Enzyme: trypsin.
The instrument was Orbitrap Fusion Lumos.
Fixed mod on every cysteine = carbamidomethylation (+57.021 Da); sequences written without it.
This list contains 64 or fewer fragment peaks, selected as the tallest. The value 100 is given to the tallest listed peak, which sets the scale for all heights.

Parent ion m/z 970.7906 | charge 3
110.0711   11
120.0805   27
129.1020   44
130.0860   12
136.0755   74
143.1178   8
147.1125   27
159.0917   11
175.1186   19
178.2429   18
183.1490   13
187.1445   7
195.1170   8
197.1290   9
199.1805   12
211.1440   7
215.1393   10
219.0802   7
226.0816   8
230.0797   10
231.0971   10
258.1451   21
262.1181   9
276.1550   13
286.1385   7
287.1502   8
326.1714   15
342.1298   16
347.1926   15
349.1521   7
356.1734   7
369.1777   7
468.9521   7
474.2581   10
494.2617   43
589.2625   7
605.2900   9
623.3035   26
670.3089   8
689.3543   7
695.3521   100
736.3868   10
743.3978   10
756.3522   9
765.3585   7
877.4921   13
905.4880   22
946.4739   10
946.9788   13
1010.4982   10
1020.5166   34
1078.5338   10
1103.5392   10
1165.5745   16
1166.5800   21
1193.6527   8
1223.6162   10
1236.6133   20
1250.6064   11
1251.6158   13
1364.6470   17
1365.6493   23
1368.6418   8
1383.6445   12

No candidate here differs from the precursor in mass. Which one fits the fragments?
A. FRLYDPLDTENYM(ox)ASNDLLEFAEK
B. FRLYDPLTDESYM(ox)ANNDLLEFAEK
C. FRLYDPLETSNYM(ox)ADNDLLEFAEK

Answer: A

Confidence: confident
Fragment annotation:
695.35,b5+
136.08,Imm-Y
129.10,y1-H2O+
494.26,y4+
1020.52,b8+
147.11,y1+
120.08,Imm-F
623.30,y5+
1365.65,b11+ 13C
905.49,b7+
258.15,y2-H2O+
1166.58,y10+ 13C
1236.61,y11+
1364.65,b11+
1165.57,y10+
347.19,y3+
326.17,DPL internal
276.16,y2+
877.49,a7+
1251.62,b10+ 13C
183.15,PL-CO internal
130.09,y1-NH3+
1383.64,y12+
1250.61,b10+
736.39,y6+
231.10,TE internal
1078.53,y9+
605.29,y5-H2O+
287.15,b2-NH3+
670.31,PLDTEN internal
219.08,M(ox)A internal
211.14,PL internal